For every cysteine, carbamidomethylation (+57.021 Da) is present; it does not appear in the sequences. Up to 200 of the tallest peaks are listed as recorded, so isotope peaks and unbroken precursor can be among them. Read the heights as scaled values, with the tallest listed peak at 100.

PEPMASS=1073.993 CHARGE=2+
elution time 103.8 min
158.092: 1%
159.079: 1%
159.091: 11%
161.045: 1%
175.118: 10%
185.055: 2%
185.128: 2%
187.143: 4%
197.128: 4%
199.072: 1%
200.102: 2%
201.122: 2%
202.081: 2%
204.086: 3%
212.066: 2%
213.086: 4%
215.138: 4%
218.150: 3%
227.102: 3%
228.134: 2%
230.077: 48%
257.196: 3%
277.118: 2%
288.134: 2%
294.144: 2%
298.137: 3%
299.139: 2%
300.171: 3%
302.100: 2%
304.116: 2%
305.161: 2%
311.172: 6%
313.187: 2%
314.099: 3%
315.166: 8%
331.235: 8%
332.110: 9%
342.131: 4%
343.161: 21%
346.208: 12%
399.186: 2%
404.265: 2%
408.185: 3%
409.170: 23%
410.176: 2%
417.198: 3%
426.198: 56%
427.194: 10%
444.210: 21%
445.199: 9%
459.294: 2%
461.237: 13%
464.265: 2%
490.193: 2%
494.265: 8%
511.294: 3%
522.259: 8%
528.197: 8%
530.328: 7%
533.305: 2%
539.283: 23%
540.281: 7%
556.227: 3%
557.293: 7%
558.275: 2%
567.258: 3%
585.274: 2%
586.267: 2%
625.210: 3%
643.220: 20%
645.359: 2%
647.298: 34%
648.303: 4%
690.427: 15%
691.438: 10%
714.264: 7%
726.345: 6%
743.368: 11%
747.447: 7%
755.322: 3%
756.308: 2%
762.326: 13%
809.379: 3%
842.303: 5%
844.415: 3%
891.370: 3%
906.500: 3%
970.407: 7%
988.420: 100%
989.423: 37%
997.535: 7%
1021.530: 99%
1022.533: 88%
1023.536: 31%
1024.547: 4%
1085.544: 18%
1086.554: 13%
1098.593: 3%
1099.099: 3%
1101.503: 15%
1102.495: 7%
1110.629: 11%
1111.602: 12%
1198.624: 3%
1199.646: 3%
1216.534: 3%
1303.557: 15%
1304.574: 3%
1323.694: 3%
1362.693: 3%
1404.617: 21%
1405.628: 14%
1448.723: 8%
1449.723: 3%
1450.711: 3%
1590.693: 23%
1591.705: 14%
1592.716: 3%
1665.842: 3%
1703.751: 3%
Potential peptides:
#1 DNLTLWTSDIPEDGEDAQK, 99%
PTMs: none
Formula: C91H139N23O37
Calculated monoisotopic mass: 2145.9702 Da
Backbone bonds with an ion: 14 of 18
Measured neutral mass: 2145.971 Da
Assignments: 159.091 imm(W) | 187.143 int. LT-CO | 197.128 int. LT-H2O | 200.102 int. AQ | 202.081 a2 | 212.066 b2-H2O | 215.138 int. LT | 227.102 int. PE | 228.134 int. NL | 230.077 b2 | 288.134 int. WT | 300.171 int. LW | 302.100 int. EDG | 304.116 int. TSD | 315.166 a3 | 342.131 int. PED | 343.161 b3 | 346.208 y3 | 417.198 int. TSDI | 426.198 b4-H2O | 444.210 b4 | 461.237 y4 | 490.193 int. WTSD | 528.197 int. PEDGE | 539.283 b5-H2O | 557.293 b5 | 643.220 int. PEDGED | 647.298 y6 | 648.303 y6 13C | 726.345 b6-NH3 | 743.368 b6 | 762.326 y7 | 844.415 b7 | 891.370 y8 | 970.407 y9-H2O | 988.420 y9 | 989.423 y9 13C | 1101.503 y10 | 1216.534 y11 | 1303.557 y12 | 1404.617 y13 | 1405.628 y13 13C | 1590.693 y14 | 1591.705 y14 13C | 1592.716 y14 13C2

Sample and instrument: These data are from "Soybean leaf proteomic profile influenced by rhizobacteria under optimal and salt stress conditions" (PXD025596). Source organism: Glycine max. The sample: material: leaf; setting: growth chamber, vermiculite; time: 28 days after planting. The digestion used trypsin. Instrument used: Q Exactive HF.